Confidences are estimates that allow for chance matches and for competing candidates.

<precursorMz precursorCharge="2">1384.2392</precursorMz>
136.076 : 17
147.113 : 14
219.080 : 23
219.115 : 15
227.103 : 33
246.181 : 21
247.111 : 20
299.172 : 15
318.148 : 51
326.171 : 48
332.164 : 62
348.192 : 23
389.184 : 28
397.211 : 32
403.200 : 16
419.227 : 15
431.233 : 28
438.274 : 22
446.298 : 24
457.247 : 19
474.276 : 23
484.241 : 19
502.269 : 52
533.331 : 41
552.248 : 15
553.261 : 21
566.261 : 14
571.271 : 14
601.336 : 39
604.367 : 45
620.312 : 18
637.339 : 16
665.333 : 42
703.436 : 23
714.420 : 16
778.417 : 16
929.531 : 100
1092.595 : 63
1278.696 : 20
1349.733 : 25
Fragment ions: [(147.113, "y1"), (246.181, "y2"), (446.298, "y4"), (533.331, "y5"), (604.367, "y6"), (703.436, "y7"), (929.531, "y9"), (1092.595, "y10"), (1278.696, "y12"), (1349.733, "y13"), (332.164, "b3"), (431.233, "b4"), (502.269, "b5"), (665.333, "b6"), (778.417, "b7"), (438.274, "b5-CH4SO"), (601.336, "b6-CH4SO"), (714.420, "b7-CH4SO"), (474.276, "a5"), (637.339, "a6"), (219.080, "int(AM[Oxidation])"), (219.115, "int(M[Oxidation]V-CO)"), (227.103, "int(PE)"), (247.111, "int(M[Oxidation]V)"), (299.172, "int(LAN)"), (318.148, "int(AM[Oxidation]V)"), (326.171, "int(PEV)"), (348.192, "int(AYL)"), (389.184, "int(AM[Oxidation]VA)"), (397.211, "int(PEVA)"), (419.227, "int(AYLA)"), (484.241, "int(PEVAS)"), (571.271, "int(PEVASS)"), (136.076, "imm(Y)")]
Best hit: LAM[Oxidation]VAYLANLDQVASVYPEVASSIVK
Confidence: 0.99
Modifications: oxidation on M3
Precursor error: +4.5 ppm
Intensity explained: 91%
Source protein: Serine hydroxymethyltransferase (glyA, Q73JA7)
Position in protein: 18-43
Neutral mass: 2766.464 Da

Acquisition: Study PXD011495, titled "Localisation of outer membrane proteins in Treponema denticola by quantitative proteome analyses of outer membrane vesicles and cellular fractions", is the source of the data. The sample was obtained from Treponema denticola ATCC 35405. Experimental condition: strain: ATCC 35405. The protease here was trypsin. Note that the data were acquired on Q Exactive with HCD fragmentation.